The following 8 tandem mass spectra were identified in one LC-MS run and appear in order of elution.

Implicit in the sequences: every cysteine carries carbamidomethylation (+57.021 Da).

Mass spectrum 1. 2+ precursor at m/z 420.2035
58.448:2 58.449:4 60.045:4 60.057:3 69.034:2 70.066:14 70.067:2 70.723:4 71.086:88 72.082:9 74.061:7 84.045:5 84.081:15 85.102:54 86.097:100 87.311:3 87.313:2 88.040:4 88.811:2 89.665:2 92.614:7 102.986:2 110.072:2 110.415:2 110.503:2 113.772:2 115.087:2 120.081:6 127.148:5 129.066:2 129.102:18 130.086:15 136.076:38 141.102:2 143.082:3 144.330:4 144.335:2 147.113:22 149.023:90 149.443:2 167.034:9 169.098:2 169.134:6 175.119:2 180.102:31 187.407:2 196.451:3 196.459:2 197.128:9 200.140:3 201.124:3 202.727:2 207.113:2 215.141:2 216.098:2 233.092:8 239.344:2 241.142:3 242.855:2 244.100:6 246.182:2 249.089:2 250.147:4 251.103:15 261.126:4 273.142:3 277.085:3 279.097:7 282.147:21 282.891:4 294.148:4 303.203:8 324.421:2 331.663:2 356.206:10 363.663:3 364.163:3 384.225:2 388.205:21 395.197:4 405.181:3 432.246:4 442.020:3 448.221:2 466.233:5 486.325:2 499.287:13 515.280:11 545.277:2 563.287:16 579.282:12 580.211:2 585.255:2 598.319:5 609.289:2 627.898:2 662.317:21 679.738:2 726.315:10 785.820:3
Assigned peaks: [(147.113, "y1+"), (246.182, "y2+"), (303.203, "y3+"), (432.246, "y4+"), (579.282, "y5+"), (726.315, "y6+"), (363.663, "y6++"), (261.126, "b2+"), (129.102, "y1-H2O+"), (130.086, "y1-NH3+"), (515.280, "y5-CH4SO+"), (662.317, "y6-CH4SO+"), (331.663, "y6-CH4SO++"), (197.128, "b2-CH4SO+"), (388.205, "p-CH4SO++"), (72.082, "imm. V"), (84.045, "imm. E-H2O"), (84.081, "imm. K-NH3"), (86.097, "imm. L/I")]
Match: LM[Oxidation]M[Oxidation]EGVK - 99%
Cleavages seen: 6 of 6
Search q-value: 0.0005
Residues whose order the peaks leave open: none

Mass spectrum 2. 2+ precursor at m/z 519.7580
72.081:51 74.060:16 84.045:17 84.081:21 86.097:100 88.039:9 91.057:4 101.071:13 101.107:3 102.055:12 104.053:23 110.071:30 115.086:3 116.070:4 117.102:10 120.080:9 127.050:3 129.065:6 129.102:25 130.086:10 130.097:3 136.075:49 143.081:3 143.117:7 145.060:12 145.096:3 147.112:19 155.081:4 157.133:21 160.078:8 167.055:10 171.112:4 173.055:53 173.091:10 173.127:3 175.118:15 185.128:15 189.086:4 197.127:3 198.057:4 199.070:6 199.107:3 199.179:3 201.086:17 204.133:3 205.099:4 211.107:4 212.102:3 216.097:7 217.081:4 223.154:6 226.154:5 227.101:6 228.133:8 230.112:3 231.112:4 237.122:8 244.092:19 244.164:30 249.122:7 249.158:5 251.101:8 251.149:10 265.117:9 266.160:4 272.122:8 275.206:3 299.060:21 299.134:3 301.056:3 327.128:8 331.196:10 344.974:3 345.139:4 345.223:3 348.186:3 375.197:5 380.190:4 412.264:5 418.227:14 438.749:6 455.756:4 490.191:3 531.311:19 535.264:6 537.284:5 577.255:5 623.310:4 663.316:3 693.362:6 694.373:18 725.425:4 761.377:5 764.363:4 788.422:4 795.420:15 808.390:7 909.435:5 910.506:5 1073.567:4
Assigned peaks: [(147.112, "y1+"), (244.164, "y2+"), (331.196, "y3+"), (418.227, "y4+"), (531.311, "y5+"), (266.160, "y5++"), (694.373, "y6+"), (795.420, "y7+"), (173.055, "b2+"), (244.092, "b3+"), (345.139, "b4+"), (129.102, "y1-H2O+"), (130.086, "y1-NH3+"), (226.154, "y2-H2O+"), (327.128, "b4-H2O+"), (490.191, "b5-H2O+"), (88.039, "a1+"), (145.060, "a2+"), (216.097, "a3+"), (212.102, "internal GAT-H2O"), (230.112, "internal GAT"), (272.122, "internal SSP"), (74.060, "imm. T"), (84.081, "imm. K-NH3"), (86.097, "imm. L/I"), (101.107, "imm. K"), (136.075, "imm. Y")]
Match: DGATYISSPK - 99%
Cleavages seen: 8 of 9
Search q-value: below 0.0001
Protein match: Serine peptidase inhibitor, Kunitz type 1 a (spint1a, A0A671XD07)
Protein's organism: Sparus aurata
Residues whose order the peaks leave open: D1-G2
Probable second peptide in the scan: MTDGYQGIR/2 at m/z 520.75, with y1+ 175.118, y3+ 345.223, y6+ 693.362, y7+ 808.390, y8+ 909.435

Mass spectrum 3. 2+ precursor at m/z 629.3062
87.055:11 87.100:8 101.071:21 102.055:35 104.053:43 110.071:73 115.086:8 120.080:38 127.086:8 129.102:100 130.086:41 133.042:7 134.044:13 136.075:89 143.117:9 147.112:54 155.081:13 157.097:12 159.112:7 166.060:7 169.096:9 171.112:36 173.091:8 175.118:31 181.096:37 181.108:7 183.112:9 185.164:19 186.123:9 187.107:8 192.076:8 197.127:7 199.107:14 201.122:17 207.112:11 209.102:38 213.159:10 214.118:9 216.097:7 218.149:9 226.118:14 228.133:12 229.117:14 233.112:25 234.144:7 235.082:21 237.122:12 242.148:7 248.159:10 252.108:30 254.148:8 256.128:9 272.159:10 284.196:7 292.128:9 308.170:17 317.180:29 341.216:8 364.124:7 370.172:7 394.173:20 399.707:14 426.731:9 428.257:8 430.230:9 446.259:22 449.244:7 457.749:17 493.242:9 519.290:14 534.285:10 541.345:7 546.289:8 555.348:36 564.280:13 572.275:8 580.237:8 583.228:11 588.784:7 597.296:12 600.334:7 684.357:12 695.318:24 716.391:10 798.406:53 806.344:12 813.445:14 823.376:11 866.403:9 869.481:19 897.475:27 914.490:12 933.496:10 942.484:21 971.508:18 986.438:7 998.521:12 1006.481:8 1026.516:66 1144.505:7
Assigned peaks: [(147.112, "y1+"), (234.144, "y2+"), (394.173, "y3+"), (493.242, "y4+"), (564.280, "y5+"), (695.318, "y6+"), (823.376, "y7+"), (986.438, "y8+"), (1144.505, "y10+"), (171.112, "b2+"), (272.159, "b3+"), (129.102, "y1-H2O+"), (130.086, "y1-NH3+"), (806.344, "y7-NH3+"), (254.148, "b3-H2O+"), (143.117, "a2+"), (101.071, "imm. Q"), (104.053, "imm. M"), (133.042, "imm. C(cam)"), (136.075, "imm. Y")]
Match: IGTYQMAVCSK - 90%
Cleavages seen: 10 of 10
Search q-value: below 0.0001
Protein match: Translation initiation factor eIF2B subunit alpha (EIF2B1, A0A671UNS2)
Protein's organism: Sparus aurata
Residues whose order the peaks leave open: none

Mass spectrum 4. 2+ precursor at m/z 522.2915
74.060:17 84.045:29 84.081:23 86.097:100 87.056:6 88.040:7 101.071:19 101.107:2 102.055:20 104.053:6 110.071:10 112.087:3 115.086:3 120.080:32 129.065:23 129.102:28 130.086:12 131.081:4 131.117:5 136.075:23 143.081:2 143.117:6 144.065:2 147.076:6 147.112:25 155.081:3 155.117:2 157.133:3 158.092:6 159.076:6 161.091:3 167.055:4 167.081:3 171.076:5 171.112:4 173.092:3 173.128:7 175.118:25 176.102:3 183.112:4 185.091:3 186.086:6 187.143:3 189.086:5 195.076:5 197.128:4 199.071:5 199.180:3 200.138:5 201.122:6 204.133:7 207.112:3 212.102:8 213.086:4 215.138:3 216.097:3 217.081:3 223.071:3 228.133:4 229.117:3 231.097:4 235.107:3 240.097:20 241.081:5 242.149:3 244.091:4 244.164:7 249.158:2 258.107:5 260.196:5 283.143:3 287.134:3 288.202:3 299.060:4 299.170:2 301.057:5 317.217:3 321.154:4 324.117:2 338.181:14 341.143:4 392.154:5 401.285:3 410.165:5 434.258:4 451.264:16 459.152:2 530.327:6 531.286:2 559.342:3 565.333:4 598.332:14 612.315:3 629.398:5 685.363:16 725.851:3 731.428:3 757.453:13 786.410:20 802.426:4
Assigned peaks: [(175.118, "y1+"), (288.202, "y2+"), (401.285, "y3+"), (530.327, "y4+"), (629.398, "y5+"), (757.453, "y7+"), (159.076, "b2+"), (287.134, "b3+"), (158.092, "y1-NH3+"), (434.258, "y8-H2O++"), (74.060, "a1+"), (131.081, "a2+"), (228.133, "internal GAV"), (84.045, "imm. E-H2O"), (86.097, "imm. L/I"), (101.071, "imm. Q"), (102.055, "imm. E"), (112.087, "imm. R-NH3")]
Match: TGQGAVELLR - 90%
Cleavages seen: 7 of 9
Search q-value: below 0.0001
Protein match: Nucleoporin 205 (NUP205, A0A671U7X7)
Protein's organism: Sparus aurata
Residues whose order the peaks leave open: T1-G2, G4-A5
Probable second peptide in the scan: EQTSFLYR/2 at m/z 522.26, with b2+ 258.107, y2+ 338.181, y3+ 451.264, y4+ 598.332, y5+ 685.363, y6+ 786.410

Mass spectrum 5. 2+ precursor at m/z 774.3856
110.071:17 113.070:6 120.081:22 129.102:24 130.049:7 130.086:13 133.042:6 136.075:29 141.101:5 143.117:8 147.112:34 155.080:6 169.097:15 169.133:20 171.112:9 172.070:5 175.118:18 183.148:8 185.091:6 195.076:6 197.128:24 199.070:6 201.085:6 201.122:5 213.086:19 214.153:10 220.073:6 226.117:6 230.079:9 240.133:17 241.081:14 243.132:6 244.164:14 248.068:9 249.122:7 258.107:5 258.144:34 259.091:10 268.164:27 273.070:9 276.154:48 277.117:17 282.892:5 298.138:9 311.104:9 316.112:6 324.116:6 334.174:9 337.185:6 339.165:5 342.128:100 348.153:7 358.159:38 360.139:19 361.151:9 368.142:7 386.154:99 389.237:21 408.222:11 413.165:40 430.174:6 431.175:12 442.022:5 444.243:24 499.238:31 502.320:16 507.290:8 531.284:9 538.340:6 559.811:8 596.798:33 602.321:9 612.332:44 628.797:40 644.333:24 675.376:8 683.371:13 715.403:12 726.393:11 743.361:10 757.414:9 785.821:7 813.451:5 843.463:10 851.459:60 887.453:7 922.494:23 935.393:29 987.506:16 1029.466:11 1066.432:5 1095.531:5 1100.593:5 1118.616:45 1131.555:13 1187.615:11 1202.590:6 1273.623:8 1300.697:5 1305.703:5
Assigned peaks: [(147.112, "y1+"), (644.333, "y5+"), (757.414, "y6+"), (987.506, "y8+"), (1100.593, "y9+"), (1187.615, "y10+"), (1300.697, "y11+"), (248.068, "b2+"), (361.151, "b3+"), (129.102, "y1-H2O+"), (130.086, "y1-NH3+"), (430.174, "b4-H2O+"), (133.042, "a1+"), (220.073, "a2+")]
Match: CSLSLTEIPERDK - 90%
Cleavages seen: 7 of 12
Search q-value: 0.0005
Residues whose order the peaks leave open: C1-S2, T6-E7, P9-D12

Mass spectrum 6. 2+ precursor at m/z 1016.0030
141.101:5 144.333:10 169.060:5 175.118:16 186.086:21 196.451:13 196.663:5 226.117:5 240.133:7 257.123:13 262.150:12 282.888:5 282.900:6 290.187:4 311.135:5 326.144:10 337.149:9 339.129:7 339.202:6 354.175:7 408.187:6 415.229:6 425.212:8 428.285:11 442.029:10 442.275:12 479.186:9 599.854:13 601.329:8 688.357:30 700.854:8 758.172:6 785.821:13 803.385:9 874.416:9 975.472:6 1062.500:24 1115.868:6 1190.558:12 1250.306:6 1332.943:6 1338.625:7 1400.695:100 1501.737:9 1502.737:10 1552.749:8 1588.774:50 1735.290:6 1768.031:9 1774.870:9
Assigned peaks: [(175.118, "y1+"), (601.329, "y5+"), (688.357, "y6+"), (803.385, "y7+"), (874.416, "y8+"), (975.472, "y9+"), (1062.500, "y10+"), (1190.558, "y11+"), (1400.695, "y13+"), (700.854, "y13++"), (1501.737, "y14+"), (1588.774, "y15+"), (1774.870, "y17+"), (186.086, "b2+"), (257.123, "b3+"), (169.060, "b2-NH3+"), (326.144, "b4-H2O+"), (425.212, "b5-H2O+"), (339.202, "internal PLQ"), (1502.737, "y14+ 13C")]
Match: GQASVSTPLQSTADSPSLER - 99%
Cleavages seen: 13 of 19
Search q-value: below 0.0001
Protein match: Alpha-adducin (ADD1, A0A671VUE0)
Protein's organism: Sparus aurata
Residues whose order the peaks leave open: G1-Q2, S4-V5, P8-L9, P16-E19

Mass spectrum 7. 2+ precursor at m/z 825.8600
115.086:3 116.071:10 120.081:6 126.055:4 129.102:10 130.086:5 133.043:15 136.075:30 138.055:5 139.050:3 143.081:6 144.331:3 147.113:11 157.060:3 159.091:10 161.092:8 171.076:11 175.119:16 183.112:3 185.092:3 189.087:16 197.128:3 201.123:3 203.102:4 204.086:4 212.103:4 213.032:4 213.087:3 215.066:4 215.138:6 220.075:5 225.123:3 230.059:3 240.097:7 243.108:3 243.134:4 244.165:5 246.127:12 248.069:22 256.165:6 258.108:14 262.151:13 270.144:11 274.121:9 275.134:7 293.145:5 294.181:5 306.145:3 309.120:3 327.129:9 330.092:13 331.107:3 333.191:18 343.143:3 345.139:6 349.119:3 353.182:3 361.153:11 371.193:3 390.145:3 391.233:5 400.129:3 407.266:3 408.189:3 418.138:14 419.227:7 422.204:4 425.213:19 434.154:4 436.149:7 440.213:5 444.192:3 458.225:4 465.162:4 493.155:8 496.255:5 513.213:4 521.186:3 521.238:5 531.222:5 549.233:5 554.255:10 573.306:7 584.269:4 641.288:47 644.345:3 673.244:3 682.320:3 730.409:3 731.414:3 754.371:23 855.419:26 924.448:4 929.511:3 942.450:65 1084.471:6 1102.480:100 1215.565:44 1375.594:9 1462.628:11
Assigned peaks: [(175.119, "y1+"), (262.151, "y2+"), (425.213, "y3+"), (554.255, "y4+"), (641.288, "y5+"), (754.371, "y6+"), (855.419, "y7+"), (942.450, "y8+"), (1102.480, "y9+"), (1215.565, "y10+"), (1375.594, "y11+"), (1462.628, "y12+"), (189.087, "b2+"), (436.149, "b4+"), (549.233, "b5+"), (408.189, "y3-NH3+"), (924.448, "y8-H2O+"), (1084.471, "y9-H2O+"), (171.076, "b2-H2O+"), (258.108, "b3-H2O+"), (418.138, "b4-H2O+"), (531.222, "b5-H2O+"), (161.092, "a2+"), (521.238, "a5+"), (183.112, "internal IS-H2O"), (197.128, "internal TI-H2O"), (201.123, "internal IS"), (215.138, "internal TI"), (220.075, "internal SC-CO"), (230.059, "internal SC-H2O"), (246.127, "internal CL-CO"), (248.069, "internal SC"), (274.121, "internal CL"), (331.107, "internal TSC-H2O"), (343.143, "internal SCL-H2O"), (349.119, "internal TSC"), (361.153, "internal SCL"), (434.154, "internal CLC"), (521.186, "internal SCLC"), (133.043, "imm. C(cam)"), (136.075, "imm. Y")]
Match: STSCLCSTISEYSR - 99%
Cleavages seen: 12 of 13
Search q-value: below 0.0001
Residues whose order the peaks leave open: S1-T2

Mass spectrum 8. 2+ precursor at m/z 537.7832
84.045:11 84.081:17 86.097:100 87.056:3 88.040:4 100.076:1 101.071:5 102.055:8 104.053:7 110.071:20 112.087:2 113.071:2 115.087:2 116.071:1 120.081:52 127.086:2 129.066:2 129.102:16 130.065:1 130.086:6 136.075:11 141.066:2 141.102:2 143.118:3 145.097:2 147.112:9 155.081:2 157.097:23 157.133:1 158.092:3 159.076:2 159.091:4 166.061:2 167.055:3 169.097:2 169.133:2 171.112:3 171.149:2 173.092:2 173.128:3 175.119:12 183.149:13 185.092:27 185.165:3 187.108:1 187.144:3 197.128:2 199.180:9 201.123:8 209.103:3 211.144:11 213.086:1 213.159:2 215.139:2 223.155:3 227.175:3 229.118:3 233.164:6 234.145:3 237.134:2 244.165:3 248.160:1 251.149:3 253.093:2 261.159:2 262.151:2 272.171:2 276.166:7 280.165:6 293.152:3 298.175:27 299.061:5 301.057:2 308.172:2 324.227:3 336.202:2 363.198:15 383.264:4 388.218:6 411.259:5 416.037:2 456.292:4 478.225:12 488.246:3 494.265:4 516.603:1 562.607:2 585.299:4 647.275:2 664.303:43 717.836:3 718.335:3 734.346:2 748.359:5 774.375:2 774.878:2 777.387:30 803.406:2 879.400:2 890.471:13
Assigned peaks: [(175.119, "y1+"), (262.151, "y2+"), (363.198, "y3+"), (478.225, "y4+"), (664.303, "y5+"), (777.387, "y6+"), (890.471, "y7+"), (494.265, "y8++"), (185.092, "b2+"), (298.175, "b3+"), (411.259, "b4+"), (158.092, "y1-NH3+"), (647.275, "y5-NH3+"), (280.165, "b3-H2O+"), (157.097, "a2+"), (383.264, "a4+"), (183.149, "internal PL-CO"), (199.180, "internal LL-CO"), (211.144, "internal PL"), (227.175, "internal LL"), (324.227, "internal PLL"), (86.097, "imm. L/I"), (88.040, "imm. D"), (112.087, "imm. R-NH3"), (159.091, "imm. W")]
Match: SPLLWDTSR - 99%
Cleavages seen: 8 of 8
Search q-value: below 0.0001
Protein match: Coronin (CORO7, A0A671Y994)
Protein's organism: Sparus aurata
Residues whose order the peaks leave open: none

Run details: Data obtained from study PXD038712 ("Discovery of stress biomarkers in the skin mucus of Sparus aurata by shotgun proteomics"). The material is from Sparus aurata. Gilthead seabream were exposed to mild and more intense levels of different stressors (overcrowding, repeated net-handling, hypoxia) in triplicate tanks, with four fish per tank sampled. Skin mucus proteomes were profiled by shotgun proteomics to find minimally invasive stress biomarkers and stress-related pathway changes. Experimental condition: material: skin mucus; treatment: hypoxia. Enzyme used for proteolysis: trypsin. The spectra were recorded on Q Exactive.